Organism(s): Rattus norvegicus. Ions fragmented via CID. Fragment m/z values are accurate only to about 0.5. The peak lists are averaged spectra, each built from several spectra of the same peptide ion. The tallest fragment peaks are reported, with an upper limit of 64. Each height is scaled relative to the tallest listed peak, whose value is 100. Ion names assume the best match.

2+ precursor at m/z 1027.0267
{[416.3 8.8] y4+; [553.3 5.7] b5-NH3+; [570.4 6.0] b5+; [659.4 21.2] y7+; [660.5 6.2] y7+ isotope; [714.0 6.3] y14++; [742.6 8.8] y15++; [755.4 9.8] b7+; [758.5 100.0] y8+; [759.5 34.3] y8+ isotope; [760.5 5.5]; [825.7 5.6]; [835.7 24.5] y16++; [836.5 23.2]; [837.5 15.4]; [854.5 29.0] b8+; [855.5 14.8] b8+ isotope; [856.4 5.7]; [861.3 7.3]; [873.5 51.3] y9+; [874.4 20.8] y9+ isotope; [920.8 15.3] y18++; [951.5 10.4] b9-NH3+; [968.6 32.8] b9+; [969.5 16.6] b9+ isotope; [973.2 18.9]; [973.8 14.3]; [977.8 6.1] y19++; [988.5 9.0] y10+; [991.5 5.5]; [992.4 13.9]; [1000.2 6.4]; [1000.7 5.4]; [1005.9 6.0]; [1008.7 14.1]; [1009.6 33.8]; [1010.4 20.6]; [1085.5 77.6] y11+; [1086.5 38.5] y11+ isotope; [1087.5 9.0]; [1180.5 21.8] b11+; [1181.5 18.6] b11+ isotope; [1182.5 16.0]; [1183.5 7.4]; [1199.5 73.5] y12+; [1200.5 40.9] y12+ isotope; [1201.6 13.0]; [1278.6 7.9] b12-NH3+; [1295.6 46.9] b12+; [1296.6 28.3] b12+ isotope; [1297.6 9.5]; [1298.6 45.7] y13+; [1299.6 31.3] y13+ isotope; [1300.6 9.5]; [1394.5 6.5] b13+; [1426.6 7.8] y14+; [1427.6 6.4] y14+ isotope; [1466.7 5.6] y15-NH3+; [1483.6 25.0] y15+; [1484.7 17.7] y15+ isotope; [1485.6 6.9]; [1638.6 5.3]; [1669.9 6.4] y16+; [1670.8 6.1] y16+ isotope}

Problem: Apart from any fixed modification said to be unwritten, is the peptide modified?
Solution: No, there is none to report.

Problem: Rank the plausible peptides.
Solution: {"VNGLWGKVNPDDVGGEALGR": "confident"}

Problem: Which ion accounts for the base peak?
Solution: Ion y8+ is the peak at m/z 758.5: the last 8 residues (VGGEALGR), charge 1+.

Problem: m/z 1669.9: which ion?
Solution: m/z 1669.9 represents y16+, namely the last 16 residues (WGKVNPDDVGGEALGR), charge 1+.

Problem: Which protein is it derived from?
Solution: Hemoglobin subunit beta-1 (Hbb, P02091), residues 12 to 31.